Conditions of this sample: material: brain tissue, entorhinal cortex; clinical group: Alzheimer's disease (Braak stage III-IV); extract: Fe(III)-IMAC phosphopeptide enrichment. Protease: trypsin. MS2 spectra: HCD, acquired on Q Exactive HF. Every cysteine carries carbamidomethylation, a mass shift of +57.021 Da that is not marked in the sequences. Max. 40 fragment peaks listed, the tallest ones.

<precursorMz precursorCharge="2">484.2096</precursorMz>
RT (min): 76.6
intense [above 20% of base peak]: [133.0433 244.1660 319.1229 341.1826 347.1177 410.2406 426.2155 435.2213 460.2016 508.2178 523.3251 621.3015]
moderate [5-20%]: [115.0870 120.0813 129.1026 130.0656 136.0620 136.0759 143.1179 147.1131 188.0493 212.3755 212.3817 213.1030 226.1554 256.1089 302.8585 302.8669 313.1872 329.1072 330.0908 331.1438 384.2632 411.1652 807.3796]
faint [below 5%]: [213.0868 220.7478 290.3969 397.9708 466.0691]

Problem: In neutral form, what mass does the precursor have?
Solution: In daltons, 966.405, from (m/z − 1.00728) × 2.

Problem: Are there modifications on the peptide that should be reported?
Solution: Affirmative: phosphorylation on S5.

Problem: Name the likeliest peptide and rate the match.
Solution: CWIPS(ph)PK
Estimated probability: 0.99
Not ruled out: -

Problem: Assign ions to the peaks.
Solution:
y1-H2O: 129.1026
a1: 133.0433
y1: 147.1131
y2-H2O: 226.1554
y2: 244.1660
y3-H3PO4: 313.1872
a2: 319.1229
b2-H2O: 329.1072
b2: 347.1177
y4-H3PO4: 410.2406
y3: 411.1652
precursor-H3PO4^2+: 435.2213
b3: 460.2016
y4: 508.2178
y5-H3PO4: 523.3251
y5: 621.3015
y6: 807.3796

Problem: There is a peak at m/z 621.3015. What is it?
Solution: Ion: y5. m/z: 621.3015. Corresponds to the last 5 residues (IPSPK), charge 1+.

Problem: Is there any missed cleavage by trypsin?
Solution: No.

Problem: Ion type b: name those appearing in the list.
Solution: b2 and b3.